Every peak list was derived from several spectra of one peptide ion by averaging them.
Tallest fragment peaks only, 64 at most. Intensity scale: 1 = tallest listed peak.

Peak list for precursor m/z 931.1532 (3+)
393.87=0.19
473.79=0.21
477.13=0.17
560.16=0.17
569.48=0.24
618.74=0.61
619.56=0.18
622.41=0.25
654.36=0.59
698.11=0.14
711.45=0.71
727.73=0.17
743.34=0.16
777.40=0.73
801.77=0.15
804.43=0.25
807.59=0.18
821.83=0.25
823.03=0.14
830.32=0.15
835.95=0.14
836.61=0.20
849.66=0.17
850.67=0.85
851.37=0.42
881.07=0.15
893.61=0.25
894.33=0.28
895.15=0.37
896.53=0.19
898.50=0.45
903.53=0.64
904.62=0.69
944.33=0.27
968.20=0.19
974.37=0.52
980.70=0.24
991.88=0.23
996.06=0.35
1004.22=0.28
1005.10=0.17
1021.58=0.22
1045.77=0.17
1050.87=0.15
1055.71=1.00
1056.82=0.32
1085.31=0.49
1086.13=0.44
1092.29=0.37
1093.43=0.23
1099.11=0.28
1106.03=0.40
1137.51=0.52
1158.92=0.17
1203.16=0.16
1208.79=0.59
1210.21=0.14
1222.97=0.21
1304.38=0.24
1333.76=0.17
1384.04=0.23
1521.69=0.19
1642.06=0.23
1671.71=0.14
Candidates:
* [TMT6plex]-DMEGAAVAYVADMFSTPAIFVK[TMT6plex] (90%)
Modifications: a TMT 6/10/11-plex tag on the N-terminus and a TMT 6/10/11-plex tag on K22
Calculated mass: 2790.4378 Da
Bond coverage: 10 of 21
Ion assignments: 850.67: b14^2+, 777.40: b13^2+, 903.53: y6, 1208.79: b21^2+, 654.36: b11^2+, 1137.51: b9, 974.37: b8, 1085.31: b19^2+ or y19-H2O^2+, 894.33: b15^2+, 804.43: b6, 622.41: y3, 1158.92: b20^2+ or y20^2+, 743.34: y11^2+

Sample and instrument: The sample under study is from Zea mays. Fragmentation mode: CID. The fragment scans are low resolution (about ±0.5 m/z).